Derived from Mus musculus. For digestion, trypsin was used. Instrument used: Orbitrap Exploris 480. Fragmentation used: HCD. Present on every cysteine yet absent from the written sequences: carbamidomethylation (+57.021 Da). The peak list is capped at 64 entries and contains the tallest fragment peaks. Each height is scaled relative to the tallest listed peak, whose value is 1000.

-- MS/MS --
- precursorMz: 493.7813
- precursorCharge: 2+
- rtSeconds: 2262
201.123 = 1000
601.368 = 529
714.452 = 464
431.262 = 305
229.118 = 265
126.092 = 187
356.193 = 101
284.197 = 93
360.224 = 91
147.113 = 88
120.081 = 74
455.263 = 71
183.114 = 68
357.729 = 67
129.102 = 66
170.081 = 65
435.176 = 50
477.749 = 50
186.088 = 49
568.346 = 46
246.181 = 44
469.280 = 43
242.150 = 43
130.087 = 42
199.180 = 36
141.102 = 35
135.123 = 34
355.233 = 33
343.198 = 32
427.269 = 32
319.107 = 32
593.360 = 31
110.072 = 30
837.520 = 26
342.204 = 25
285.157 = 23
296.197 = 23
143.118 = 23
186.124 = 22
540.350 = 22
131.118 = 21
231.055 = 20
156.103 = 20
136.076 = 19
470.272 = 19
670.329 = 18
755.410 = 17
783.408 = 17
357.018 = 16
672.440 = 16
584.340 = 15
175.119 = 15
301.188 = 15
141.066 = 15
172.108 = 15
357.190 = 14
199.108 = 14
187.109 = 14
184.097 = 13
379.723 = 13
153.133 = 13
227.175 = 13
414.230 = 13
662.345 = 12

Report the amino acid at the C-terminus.
The residue is lysine (K).

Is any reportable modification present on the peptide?
Yes (malonylation on K4).

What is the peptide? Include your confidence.
DLLK[Malonyl]ANVK [very strong, 99%]

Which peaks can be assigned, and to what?
147.113 is y1, 246.181 is y2, 360.224 is y3, 431.262 is y4, 379.723 is y6++, 229.118 is b2, 342.204 is b3, 129.102 is y1-H2O, 130.087 is y1-NH3, 343.198 is y3-NH3, 201.123 is a2, 186.088 is AN internal, 199.180 is LL-CO internal, 227.175 is LL internal, 285.157 is ANV internal

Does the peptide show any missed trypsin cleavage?
None present.

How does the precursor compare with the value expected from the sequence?
We calculate m/z 493.7795, so the error is +3.7 ppm.

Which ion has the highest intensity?
m/z 201.123: a2, the first 2 residues (DL), charge 1+, minus CO.

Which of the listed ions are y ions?
y1, y2, y3, y4 and y6.